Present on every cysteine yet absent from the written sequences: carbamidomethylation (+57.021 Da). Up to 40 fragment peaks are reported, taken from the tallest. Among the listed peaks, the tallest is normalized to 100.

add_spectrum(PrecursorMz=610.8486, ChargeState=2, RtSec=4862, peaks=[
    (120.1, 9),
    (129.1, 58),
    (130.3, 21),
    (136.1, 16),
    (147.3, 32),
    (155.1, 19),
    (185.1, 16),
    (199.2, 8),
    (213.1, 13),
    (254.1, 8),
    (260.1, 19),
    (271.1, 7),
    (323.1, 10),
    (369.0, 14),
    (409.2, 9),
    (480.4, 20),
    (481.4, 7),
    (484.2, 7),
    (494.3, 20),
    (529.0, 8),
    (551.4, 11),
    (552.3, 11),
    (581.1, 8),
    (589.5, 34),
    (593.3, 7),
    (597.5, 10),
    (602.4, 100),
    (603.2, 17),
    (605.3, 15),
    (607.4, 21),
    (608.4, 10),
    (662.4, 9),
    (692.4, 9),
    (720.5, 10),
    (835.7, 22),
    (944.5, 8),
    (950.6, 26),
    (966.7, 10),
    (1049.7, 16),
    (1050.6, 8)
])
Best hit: (+43.01)-KVDDIIAYLK
Assignment confidence: fairly high
Other contenders: -
Mass error: +1.2 ppm
Share of listed intensity explained: 45%
Bond coverage: 8 of 9
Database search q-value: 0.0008
Neutral mass: 1219.683 Da
Residues the ladder does not order: A7-Y8
Peak assignments: 147.3 is y1; 260.1 is y2; 494.3 is y4; 607.4 is y5; 720.5 is y6; 835.7 is y7; 950.6 is y8; 1049.7 is y9; 271.1 is b2; 129.1 is y1-H2O; 254.1 is b2-NH3; 484.2 is b4-NH3; 597.5 is b5-NH3; 944.5 is b8-NH3; 529.0 is b9-H2O++; 136.1 is imm Y; 608.4 is y5 iso1; 1050.6 is y9 iso1

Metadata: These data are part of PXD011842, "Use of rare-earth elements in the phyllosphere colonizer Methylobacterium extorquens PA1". Biological source: Methylorubrum extorquens PA1. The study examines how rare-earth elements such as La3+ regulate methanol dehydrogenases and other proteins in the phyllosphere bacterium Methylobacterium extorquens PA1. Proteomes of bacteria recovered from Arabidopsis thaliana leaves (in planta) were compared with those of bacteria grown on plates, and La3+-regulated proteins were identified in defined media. Experimental condition: strain: PA1; material: bacterial cells. Digestion: trypsin. For these measurements the instrument was Orbitrap Fusion and fragmentation was done by HCD. MS2 resolution: low (0.5 m/z tolerance).